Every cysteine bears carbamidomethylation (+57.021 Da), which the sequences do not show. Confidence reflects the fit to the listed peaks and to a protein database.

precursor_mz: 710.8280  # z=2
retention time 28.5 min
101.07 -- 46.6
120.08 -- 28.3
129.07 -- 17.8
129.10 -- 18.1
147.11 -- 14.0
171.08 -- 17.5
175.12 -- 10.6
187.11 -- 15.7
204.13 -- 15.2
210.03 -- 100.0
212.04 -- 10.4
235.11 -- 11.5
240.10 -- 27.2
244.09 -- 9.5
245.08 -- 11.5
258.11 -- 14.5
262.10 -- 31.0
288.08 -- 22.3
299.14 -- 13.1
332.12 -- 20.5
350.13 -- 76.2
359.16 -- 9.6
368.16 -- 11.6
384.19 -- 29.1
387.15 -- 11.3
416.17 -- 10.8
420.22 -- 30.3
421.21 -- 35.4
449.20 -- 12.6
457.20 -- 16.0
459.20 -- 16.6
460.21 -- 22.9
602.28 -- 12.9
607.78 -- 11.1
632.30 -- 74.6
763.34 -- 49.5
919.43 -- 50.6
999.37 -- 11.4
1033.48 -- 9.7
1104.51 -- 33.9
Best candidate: STQGQGVMPDGTSR, 0.90
Formula: C55H93N19O23S
Monoisotopic mass: 1419.6412 Da
Precursor error: +0.1 ppm
Matched intensity: 34%
Source protein: S-(hydroxymethyl)glutathione dehydrogenase (PLOB_00029946, A0ABN8NYL9)
Protein positions: 113-126
Protein's organism: Porites lobata
Measured neutral mass: 1419.641 Da
Fragment ions: {"Imm-Q": 101.07, "b2-18": 171.08, "y1": 175.12, "b3-18": 299.14, "y4": 420.22, "y12-18^2": 607.78, "y6": 632.30, "y7": 763.34, "y9": 919.43, "y11": 1104.51}

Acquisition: The sample is from Porites lobata. Sample details: material: coral fragment; extract: host S9 post-mitochondrial protein fraction, tryptic digest. Protease for the digest: trypsin. Fragmentation was carried out by HCD, with Q Exactive as the instrument.